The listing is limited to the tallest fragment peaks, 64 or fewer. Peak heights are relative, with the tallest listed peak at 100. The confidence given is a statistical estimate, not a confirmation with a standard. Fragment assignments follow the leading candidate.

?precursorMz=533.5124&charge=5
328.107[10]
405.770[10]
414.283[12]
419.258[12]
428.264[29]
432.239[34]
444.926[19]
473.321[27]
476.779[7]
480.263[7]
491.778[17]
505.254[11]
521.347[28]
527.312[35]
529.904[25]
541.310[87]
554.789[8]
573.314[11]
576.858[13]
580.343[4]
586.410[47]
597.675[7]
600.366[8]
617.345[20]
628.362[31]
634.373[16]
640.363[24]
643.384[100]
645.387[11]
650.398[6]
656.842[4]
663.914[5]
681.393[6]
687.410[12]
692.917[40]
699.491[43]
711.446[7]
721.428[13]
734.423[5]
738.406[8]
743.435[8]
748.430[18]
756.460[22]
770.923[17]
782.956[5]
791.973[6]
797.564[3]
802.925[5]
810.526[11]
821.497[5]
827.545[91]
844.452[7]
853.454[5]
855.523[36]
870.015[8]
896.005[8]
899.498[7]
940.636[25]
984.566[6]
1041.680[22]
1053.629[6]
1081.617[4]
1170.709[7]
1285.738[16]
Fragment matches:
473.321  y4
586.410  y5
699.491  y6
827.545  y7
414.283  y7^2
940.636  y8
1041.680  y9
521.347  y9^2
1170.709  y10
1285.738  y11
643.384  y11^2
692.917  y12^2
743.435  y13^2
791.973  y14^2
432.239  b3
628.362  b5
756.460  b6
855.523  b7
428.264  b7^2
1081.617  b9
541.310  b9^2
640.363  b11^2
810.526  y7-17
405.770  y7-17^2
576.858  y10-18^2
634.373  y11-18^2
734.423  y13-18^2
782.956  y14-18^2
896.005  y16-18^2
419.258  b7-18^2
681.393  b12-17^2
738.406  b13-18^2
802.925  b14-18^2
853.454  b15-18^2
600.366  a5
1053.629  a9
529.904  prec-18^5
Candidate: RFQPVKVPEPTVDETIQILKGLR
Certainty: confident
Close rivals: none
Chemical formula: C121H203N33O34
Calculated monoisotopic mass: 2662.5170 Da
Mass error: +3.2 ppm
Matched intensity: 76%
Cleavages seen: 15 of 22
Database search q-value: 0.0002
Taxon: Arabidopsis thaliana
Order taken from the database: R1-Q3, P4-V5, P8-E9, K20-R23

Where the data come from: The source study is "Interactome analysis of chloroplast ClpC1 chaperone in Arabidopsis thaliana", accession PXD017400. Organism(s): Arabidopsis thaliana. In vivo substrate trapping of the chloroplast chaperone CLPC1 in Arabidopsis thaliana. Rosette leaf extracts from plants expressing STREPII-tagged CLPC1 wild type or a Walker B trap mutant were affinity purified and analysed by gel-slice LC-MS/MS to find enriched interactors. Sample details: material: rosette leaf, StrepTactin affinity eluate. Enzyme: trypsin. What were the spectra measured on? Q Exactive.